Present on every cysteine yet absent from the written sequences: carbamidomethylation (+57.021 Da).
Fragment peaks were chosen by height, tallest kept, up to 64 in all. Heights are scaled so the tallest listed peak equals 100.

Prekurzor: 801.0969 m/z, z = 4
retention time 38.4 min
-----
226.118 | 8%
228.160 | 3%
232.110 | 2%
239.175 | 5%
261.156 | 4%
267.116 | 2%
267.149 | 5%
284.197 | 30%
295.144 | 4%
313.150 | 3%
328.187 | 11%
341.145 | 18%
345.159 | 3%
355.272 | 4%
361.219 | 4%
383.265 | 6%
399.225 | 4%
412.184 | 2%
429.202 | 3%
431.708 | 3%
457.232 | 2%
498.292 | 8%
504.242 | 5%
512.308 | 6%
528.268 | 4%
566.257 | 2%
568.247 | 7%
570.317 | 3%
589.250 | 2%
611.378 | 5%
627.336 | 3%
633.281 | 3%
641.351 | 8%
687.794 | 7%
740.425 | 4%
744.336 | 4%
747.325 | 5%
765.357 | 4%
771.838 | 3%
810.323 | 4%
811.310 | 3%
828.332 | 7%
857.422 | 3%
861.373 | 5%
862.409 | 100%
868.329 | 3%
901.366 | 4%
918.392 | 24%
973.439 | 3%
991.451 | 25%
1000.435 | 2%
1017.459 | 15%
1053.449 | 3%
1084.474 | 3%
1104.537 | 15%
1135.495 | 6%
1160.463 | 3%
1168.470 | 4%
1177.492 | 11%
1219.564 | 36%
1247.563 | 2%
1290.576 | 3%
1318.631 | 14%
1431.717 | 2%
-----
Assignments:
  261.156 y(2)
  504.242 y(4)
  633.281 y(5)
  747.325 y(6)
  861.373 y(7)
  918.392 y(8)
  1017.459 y(9)
  1177.492 y(10)
  589.250 y(10)^2
  1290.576 y(11)
  295.144 b(2)
  828.332 b(7)
  1053.449 b(10)
  1168.470 b(11)
  901.366 y(8)-NH3
  1000.435 y(9)-NH3
  1160.463 y(10)-NH3
  810.323 b(7)-H2O
  811.310 b(7)-NH3
  267.149 a(2)
  226.118 int APG
  313.150 int PQS
  341.145 int DPQ
  345.159 int LCA
  412.184 int ADPQ
  566.257 int PGADPQ
Candidate: FFSQSCAPGADPQSSLCALCVGNNENENK (90%)
Mods: only the fixed ones; Calculated monoisotopic mass: 3200.3597 Da; Matched intensity: 30%; Backbone bonds with an ion: 13 of 28; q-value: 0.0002; Protein: Lactotransferrin (LTF, O77811); Location: 492-520; Protein's organism: Equus caballus; Order taken from the database: S3-A7, P8-A10, P12-A18, N26-E27, N28-K29
Probable second peptide in the scan: AVLVDLEPGTMDSVR (2+, m/z 801.41): b(3) 284.197, y(3) 361.219, b(4) 383.265, b(5) 498.292, b(6) 611.378, y(7) 765.357, y(8) 862.409, y(9) 991.451, y(10) 1104.537, y(11) 1219.564, y(12) 1318.631, y(13) 1431.717

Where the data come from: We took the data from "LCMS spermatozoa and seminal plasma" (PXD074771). Sample from Equus caballus. Ejaculates separated into seminal plasma and sperm pellet; proteins digested and analysed by Vanquish nanoLC with Orbitrap Exploris 240 in DDA mode; Sequest HT search against horse UniProt proteome, 1% FDR. The sample: material: spermatozoa (semen pellet). Enzyme: trypsin. The data were collected using HCD fragmentation.